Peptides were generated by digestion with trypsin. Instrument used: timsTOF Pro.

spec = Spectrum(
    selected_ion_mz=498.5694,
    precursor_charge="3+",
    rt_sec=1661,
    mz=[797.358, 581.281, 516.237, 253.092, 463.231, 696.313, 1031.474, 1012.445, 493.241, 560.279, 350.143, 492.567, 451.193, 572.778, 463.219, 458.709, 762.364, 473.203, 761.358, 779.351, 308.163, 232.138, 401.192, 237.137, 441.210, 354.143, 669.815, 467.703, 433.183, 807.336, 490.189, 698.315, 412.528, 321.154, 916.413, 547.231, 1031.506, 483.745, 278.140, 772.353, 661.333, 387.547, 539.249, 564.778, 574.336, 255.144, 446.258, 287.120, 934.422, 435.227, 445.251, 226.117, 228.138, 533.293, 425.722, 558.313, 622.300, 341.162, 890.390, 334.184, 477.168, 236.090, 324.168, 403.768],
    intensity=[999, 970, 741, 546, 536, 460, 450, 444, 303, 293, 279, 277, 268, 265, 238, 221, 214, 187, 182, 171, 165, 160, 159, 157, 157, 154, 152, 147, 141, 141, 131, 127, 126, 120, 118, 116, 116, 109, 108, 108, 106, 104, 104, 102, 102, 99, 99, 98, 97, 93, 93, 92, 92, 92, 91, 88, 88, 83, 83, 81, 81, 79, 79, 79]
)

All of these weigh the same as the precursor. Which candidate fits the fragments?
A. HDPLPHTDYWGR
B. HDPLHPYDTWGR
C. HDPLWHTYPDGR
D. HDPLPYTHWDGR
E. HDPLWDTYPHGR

Chosen: A (HDPLPHTDYWGR). Matching b and y ions: 13 for A, 8 for B, 7 for C, 10 for D and 7 for E.

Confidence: 0.99
Peak labels: y2 +GR (232.138) | y4 +YW (581.281) | y5 +D (696.313) | y6 +T (797.358) | y7 +H (934.422) | y7 2+ (467.703) | y8 +P (1031.474) | y8 2+ (516.237) | y9 2+ +L (572.778) | b2 +HD (253.092) | b3 +P (350.143) | b4 +L (463.231) | b5 +P (560.279) | y3-NH3 (401.192) | y6-H2O (779.351) | y7-H2O (916.413) | y7-H2O 2+ (458.709) | y11-H2O 2+ (669.815) | precursor-H2O 3+ (492.567) | int(PLPH) (445.251) | int(PHTD) (451.193) | int(PLPHTD) (661.333)